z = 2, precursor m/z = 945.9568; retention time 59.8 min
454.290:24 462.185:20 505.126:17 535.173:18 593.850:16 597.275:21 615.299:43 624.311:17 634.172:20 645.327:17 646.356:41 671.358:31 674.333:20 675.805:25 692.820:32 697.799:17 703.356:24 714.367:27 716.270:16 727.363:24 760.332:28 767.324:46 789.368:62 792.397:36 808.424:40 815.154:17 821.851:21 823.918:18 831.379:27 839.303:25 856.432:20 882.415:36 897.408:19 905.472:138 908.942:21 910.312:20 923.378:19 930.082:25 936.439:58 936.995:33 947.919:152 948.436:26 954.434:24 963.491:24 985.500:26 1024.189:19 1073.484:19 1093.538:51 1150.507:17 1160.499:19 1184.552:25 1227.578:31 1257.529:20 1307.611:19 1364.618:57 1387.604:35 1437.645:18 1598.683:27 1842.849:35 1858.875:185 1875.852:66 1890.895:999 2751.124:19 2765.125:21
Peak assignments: 645.327 is y_6, 792.397 is y_7 +F, 1150.507 is y_10 +DEN, 856.432 is b_8, 831.379 is y_15-NH3++
Proposed sequence: VLLQ[+0.9840]ASQDENFGNTTPR
Confidence: tentative, 40%
Lower-ranked matches: VLLQASQ[+0.9840]DENFGNTTPR (doubtful, 15%)
The doubt is over which residue is modified.
Measured neutral mass: 1889.899 Da

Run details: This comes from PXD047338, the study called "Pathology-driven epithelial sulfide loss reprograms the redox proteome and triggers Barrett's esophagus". The sample was taken from Homo sapiens. Conditions of this sample: material: esophageal biopsy. Digestion: trypsin. Note that the instrument was timsTOF Pro 2.